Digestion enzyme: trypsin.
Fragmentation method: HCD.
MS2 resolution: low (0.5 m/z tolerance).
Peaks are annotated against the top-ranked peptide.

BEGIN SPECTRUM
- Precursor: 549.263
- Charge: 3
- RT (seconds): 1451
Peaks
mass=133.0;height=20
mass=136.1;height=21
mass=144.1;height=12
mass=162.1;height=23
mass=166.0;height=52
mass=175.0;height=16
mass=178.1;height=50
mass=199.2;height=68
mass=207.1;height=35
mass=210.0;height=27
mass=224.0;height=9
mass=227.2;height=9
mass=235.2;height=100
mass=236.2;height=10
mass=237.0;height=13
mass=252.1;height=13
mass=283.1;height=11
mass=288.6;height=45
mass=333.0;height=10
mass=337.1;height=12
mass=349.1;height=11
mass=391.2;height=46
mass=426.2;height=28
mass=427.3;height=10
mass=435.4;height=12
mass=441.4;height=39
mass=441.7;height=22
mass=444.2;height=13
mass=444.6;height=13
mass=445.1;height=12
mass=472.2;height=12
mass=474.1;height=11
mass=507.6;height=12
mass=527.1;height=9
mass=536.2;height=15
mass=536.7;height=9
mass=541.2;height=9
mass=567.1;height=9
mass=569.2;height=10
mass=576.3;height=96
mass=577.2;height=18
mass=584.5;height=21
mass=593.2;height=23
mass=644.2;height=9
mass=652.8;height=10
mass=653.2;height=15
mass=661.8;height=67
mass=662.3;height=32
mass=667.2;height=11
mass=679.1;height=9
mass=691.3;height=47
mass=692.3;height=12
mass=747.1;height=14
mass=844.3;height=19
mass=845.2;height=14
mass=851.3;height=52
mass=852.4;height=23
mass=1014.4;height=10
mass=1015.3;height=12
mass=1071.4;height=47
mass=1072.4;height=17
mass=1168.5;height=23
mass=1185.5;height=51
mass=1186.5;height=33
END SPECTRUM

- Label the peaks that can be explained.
  175.0 [y1 +R], 391.2 [y3 +SE], 576.3 [y5 +GK], 691.3 [y6 +D], 851.3 [y7 +C[+57.0215]], 426.2 [y7^2], 1014.4 [y8 +Y], 507.6 [y8^2], 1071.4 [y9 +G], 536.7 [y9^2], 1185.5 [y10 +N], 593.2 [y10^2], 661.8 [y11^2 +H], 441.7 [y11^3], 474.1 [y12^3 +P], 227.2 [b2 +LI], 1168.5 [y10-NH3], 199.2 [a2], 288.6 [y5^2 or b5^2], 136.1 [Y immonium], 577.2 [y5 isotope], 692.3 [y6 isotope], 852.4 [y7 isotope], 1072.4 [y9 isotope], 1186.5 [y10 isotope]

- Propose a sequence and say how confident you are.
  LIPHNGYC[+57.0215]DGKSER
Reliability: firm, 99%
Competing matches: none in contention

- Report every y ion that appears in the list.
  y1, y3, y5, y6, y7, y8, y9, y10, y11 and y12.